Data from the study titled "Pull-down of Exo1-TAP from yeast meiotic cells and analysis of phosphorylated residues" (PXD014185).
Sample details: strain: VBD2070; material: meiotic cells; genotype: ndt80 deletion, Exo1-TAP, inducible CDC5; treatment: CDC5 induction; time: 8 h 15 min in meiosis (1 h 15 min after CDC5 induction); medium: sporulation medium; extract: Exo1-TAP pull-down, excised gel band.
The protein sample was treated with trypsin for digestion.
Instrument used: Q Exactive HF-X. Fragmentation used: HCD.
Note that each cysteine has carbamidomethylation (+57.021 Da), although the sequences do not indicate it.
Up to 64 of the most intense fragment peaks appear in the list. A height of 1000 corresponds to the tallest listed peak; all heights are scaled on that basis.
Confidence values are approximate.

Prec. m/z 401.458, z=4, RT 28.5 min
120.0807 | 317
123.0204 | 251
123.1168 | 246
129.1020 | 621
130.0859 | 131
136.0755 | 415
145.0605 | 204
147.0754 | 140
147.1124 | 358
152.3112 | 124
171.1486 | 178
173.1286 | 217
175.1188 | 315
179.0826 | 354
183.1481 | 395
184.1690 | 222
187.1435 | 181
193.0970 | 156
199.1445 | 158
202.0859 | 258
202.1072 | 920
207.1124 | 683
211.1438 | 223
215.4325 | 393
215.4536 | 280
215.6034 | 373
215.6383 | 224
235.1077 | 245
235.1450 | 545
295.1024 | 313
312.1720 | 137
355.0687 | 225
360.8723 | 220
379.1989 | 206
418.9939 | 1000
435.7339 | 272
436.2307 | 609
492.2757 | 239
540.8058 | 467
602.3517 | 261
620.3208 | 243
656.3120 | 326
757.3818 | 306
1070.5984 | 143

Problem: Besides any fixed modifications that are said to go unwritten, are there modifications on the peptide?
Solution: Negative.

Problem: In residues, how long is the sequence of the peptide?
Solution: Length: 14 residues.

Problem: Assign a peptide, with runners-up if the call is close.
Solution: {"SFNSSPILHEESKK": "near certain"}

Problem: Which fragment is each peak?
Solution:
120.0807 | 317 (immonium F)
123.0204 | 251 (?)
123.1168 | 246 (?)
129.1020 | 621 (y1-18)
130.0859 | 131 (y1-17)
136.0755 | 415 (?)
145.0605 | 204 (?)
147.0754 | 140 (?)
147.1124 | 358 (y1)
152.3112 | 124 (?)
171.1486 | 178 (?)
173.1286 | 217 (?)
175.1188 | 315 (?)
179.0826 | 354 (?)
183.1481 | 395 (?)
184.1690 | 222 (?)
187.1435 | 181 (?)
193.0970 | 156 (?)
199.1445 | 158 (?)
202.0859 | 258 (?)
202.1072 | 920 (?)
207.1124 | 683 (a2)
211.1438 | 223 (?)
215.4325 | 393 (?)
215.4536 | 280 (?)
215.6034 | 373 (?)
215.6383 | 224 (?)
235.1077 | 245 (b2)
235.1450 | 545 (?)
295.1024 | 313 (?)
312.1720 | 137 (?)
355.0687 | 225 (?)
360.8723 | 220 (y9^3)
379.1989 | 206 (y6^2)
418.9939 | 1000 (?)
435.7339 | 272 (y7^2)
436.2307 | 609 (?)
492.2757 | 239 (y8^2)
540.8058 | 467 (y9^2)
602.3517 | 261 (?)
620.3208 | 243 (y5)
656.3120 | 326 (?)
757.3818 | 306 (y6)
1070.5984 | 143 (?)

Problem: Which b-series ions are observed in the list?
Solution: b2.

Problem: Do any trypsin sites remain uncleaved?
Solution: Total missed: 1 (after K13).

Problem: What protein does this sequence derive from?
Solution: Exodeoxyribonuclease 1 (EXO1, P39875), residues 660 to 673.